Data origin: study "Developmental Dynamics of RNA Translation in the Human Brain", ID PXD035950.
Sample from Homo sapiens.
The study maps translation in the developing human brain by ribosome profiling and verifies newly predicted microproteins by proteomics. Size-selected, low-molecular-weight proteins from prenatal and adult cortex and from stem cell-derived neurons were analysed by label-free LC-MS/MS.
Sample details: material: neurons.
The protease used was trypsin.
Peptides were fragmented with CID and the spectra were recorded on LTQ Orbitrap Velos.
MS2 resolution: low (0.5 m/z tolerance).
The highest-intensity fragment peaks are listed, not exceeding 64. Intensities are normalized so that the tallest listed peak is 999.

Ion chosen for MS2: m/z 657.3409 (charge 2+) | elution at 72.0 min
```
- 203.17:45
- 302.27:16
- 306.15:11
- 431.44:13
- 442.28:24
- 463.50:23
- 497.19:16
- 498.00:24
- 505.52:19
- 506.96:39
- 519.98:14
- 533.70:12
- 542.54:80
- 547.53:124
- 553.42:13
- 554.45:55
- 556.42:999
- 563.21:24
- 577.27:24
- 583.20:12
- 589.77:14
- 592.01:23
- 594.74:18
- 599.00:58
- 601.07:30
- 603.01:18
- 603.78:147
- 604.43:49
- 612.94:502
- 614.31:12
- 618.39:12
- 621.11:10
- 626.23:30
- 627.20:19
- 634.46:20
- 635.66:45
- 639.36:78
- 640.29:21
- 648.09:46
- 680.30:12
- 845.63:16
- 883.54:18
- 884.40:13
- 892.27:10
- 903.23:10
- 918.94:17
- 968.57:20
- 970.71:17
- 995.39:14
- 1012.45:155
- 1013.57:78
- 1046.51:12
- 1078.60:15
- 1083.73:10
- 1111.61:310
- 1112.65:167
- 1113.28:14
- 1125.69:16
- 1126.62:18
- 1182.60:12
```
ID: SVHPYEVAEVIA
P(correct): 99%
PTMs: none; Theoretical neutral mass: 1312.6663 Da; Precursor mass error: +0.7 ppm; Matched intensity: 70%; Bonds covered: 4 of 11; From protein: Protein CutA (CUTA, O60888); Measured neutral mass: 1312.667 Da; Termini: one end was not made by the enzyme; Order not fixed by the main ion series: S1-A8
Assignments:
mz,ion
556.42,b10 2+ or a5
612.94,b11 2+
1111.61,b10
1112.65,b10 isotope
1012.45,b9
603.78,b11-H2O 2+
547.53,b10-H2O 2+
1013.57,b9 isotope
203.17,y2
506.96,b9 2+
442.28,b8 2+